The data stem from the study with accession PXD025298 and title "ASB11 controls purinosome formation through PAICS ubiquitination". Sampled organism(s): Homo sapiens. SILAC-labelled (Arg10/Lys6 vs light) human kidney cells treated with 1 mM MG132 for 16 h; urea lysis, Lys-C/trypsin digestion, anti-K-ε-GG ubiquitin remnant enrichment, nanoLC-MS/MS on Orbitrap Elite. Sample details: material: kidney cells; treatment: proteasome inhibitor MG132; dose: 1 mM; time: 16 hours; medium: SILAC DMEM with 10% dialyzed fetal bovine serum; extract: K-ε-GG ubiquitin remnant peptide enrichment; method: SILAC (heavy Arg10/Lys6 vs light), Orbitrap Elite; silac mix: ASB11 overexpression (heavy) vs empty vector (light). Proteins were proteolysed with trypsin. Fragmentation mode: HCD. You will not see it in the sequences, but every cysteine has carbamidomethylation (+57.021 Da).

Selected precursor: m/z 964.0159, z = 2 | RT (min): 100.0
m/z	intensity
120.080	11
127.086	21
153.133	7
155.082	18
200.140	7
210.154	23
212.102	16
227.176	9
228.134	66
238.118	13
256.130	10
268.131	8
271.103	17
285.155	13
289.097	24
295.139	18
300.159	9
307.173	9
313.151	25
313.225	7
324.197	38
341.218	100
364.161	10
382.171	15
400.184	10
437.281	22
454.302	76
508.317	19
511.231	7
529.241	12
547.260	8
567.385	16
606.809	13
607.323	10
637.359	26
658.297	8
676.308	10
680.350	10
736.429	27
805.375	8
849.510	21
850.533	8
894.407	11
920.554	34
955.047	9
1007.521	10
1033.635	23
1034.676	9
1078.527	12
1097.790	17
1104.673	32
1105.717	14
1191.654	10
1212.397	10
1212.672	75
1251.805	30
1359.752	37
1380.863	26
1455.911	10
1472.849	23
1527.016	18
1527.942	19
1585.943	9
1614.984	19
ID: GPGTSFEFALAIVEALNGK[+6.0201], confident
PTMs: a heavy SILAC label on K19
Calculated mass: 1926.0194 Da
Precursor error: -1.1 ppm
Backbone bonds with an ion: 16 of 18
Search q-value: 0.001
Source protein: Parkinson disease protein 7 (PARK7, Q99497)
Species: Homo sapiens
Observed mass: 1926.017 Da
Order taken from the database: G1-P2, E7-F8
Ions assigned: 120.08 -> immonium F, 127.09 -> a_2, 153.13 -> y_1, 155.08 -> b_2, 210.15 -> y_2, 212.10 -> b_3, 238.12 -> internal-PGT-H2O, 256.13 -> internal-PGT, 285.16 -> a_4, 295.14 -> b_4-H2O, 300.16 -> internal-VEA, 307.17 -> y_3-NH3, 313.15 -> b_4, 324.20 -> y_3, 382.17 -> b_5-H2O, 400.18 -> b_5, 437.28 -> y_4, 508.32 -> y_5, 529.24 -> b_6-H2O, 547.26 -> b_6, 637.36 -> y_6, 736.43 -> y_7, 849.51 -> y_8, 894.41 -> b_9, 920.55 -> y_9, 1033.64 -> y_10, 1078.53 -> b_11, 1104.67 -> y_11